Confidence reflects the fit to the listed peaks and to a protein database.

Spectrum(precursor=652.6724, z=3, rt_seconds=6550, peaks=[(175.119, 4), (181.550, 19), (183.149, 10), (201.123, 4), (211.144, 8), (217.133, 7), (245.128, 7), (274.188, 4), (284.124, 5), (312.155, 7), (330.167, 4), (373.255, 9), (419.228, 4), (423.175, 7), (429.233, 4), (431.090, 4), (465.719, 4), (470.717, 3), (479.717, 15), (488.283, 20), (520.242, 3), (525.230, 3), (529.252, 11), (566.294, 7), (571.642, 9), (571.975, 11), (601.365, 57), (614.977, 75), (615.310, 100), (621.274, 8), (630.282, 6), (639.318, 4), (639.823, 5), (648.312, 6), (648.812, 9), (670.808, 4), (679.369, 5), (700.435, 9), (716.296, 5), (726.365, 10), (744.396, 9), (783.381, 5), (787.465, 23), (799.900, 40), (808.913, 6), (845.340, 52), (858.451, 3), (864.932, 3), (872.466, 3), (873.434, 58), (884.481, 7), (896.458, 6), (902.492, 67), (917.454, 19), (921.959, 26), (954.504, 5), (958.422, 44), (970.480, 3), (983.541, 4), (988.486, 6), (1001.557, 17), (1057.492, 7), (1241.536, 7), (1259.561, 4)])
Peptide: LPFFERPDFQLFTGNK, secure, 99%
Mods: none
Formula: C94H134N22O24
Calculated mass: 1954.9941 Da
Matched intensity: 39%
Cleavages seen: 8 of 15
Protein: ERO1-like protein alpha (Ero1a, Q8R180)
Neutral mass: 1954.995 Da
Termini: one end was not made by the enzyme
Order not fixed by the main ion series: E5-D8, F9-Q10, T13-K16
Matched peaks: 615.310 (y15^3+ isotope); 614.977 (y15^3+); 873.434 (y14^2+); 799.900 (y13^2+); 921.959 (y15^2+); 183.149 (a2); 726.365 (y12^2+); 211.144 (b2); 566.294 (y5); 679.369 (y6); 639.823 (b10^2+ isotope); 954.504 (y8); 639.318 (b10^2+); 419.228 (y4); 864.932 (y14-NH3^2+)

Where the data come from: The material is from Mus musculus. The proteins had been digested by trypsin. The peptide ions were fragmented by HCD; the mass spectrometer was LTQ Orbitrap Elite.